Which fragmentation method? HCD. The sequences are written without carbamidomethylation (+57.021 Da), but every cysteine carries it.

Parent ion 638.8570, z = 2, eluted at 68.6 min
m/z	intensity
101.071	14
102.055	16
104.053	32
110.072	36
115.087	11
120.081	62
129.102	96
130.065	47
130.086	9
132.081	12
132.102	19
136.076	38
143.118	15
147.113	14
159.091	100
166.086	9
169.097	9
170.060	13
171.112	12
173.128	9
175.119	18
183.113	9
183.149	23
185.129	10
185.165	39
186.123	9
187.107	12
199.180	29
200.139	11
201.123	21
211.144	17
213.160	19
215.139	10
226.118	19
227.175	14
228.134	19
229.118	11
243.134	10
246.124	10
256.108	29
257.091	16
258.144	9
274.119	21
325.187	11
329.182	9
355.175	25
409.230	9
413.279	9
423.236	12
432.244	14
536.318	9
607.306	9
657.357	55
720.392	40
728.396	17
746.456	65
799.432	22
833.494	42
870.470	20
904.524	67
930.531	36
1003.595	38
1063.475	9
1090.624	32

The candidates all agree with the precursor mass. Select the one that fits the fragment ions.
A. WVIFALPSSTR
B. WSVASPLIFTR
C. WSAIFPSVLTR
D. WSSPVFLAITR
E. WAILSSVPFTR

Answer: B, WSVASPLIFTR. Number of matched b and y ions: 2 for A, 9 for B, 4 for C, 4 for D and 3 for E.

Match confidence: 99%
Labelled peaks: 120.081 (imm F), 159.091 (imm W), 175.119 (y1), 246.124 (a2), 256.108 (b2-18), 258.144 (int(SVA)), 274.119 (b2), 355.175 (b3-18), 423.236 (y3), 536.318 (y4), 746.456 (y6), 833.494 (y7), 904.524 (y8), 1003.595 (y9), 1090.624 (y10)